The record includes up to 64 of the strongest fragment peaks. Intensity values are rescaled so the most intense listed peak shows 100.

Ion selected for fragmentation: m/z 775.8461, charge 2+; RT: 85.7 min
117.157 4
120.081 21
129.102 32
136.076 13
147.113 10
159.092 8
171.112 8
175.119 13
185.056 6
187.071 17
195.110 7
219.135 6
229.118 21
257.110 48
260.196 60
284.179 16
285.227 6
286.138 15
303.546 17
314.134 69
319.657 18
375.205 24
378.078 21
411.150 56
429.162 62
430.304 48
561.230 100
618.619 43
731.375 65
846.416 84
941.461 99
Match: (fo)-DLGDFEDADDGLKL
Certainty: doubtful, 35%
Observed mass: 1549.678 Da
Peak identities: 260.196 [y_2+], 430.304 [y_4+], 846.416 [y_8+], 257.110 [b_2+], 314.134 [b_3+], 429.162 [b_4+], 411.150 [b_4-H2O+], 229.118 [a_2+], 286.138 [a_3+], 171.112 [LG internal], 187.071 [DA internal], 120.081 [immonium F]

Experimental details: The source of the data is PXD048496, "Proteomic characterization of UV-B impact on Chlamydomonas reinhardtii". Biological source: Chlamydomonas reinhardtii. Cleaved with trypsin. Instrument for these spectra: Q Exactive HF.